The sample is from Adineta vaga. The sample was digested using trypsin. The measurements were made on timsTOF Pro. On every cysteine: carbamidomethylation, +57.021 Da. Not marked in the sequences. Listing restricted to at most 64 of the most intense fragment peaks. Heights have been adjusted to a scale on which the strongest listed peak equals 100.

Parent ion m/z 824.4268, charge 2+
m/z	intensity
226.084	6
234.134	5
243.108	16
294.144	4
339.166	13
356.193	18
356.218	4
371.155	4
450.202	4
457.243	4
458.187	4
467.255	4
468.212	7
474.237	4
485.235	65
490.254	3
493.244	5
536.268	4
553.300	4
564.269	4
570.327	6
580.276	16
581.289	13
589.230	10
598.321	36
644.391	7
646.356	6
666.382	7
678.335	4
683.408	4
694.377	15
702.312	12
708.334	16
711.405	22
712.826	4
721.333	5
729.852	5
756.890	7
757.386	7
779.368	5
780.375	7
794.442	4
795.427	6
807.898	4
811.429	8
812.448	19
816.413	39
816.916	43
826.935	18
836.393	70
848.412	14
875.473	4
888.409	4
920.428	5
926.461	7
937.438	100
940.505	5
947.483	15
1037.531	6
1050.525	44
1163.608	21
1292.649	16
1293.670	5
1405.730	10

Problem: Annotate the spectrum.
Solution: {"226.084": "b2-NH3", "243.108": "b2", "339.166": "b3-NH3", "356.193": "b3", "356.218": "int. LEL", "457.243": "a4", "468.212": "b4-NH3", "485.235": "b4", "493.244": "y4", "570.327": "a5", "580.276": "y5", "581.289": "b5-NH3", "598.321": "b5", "683.408": "a6", "694.377": "b6-NH3", "708.334": "y6", "711.405": "b6", "779.368": "y7", "794.442": "b7-H2O", "795.427": "b7-NH3", "812.448": "b7", "836.393": "y8", "937.438": "y9", "940.505": "b9", "1050.525": "y10", "1163.608": "y11", "1292.649": "y12", "1405.730": "y13"}

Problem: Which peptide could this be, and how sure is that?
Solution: NQLELITGAQSQSMK (confident, 99%)

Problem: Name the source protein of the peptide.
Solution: CAP-Gly domain-containing protein (XAT740_LOCUS40529, A0A815UIP0, Adineta ricciae), residues 36 to 50 (not unique: other genes encoding it, 4).

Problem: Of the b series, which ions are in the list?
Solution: b2, b3, b4, b5, b6, b7 and b9.

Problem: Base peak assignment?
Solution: What appears at m/z 937.438 is y9, namely the last 9 residues (TGAQSQSMK), charge 1+.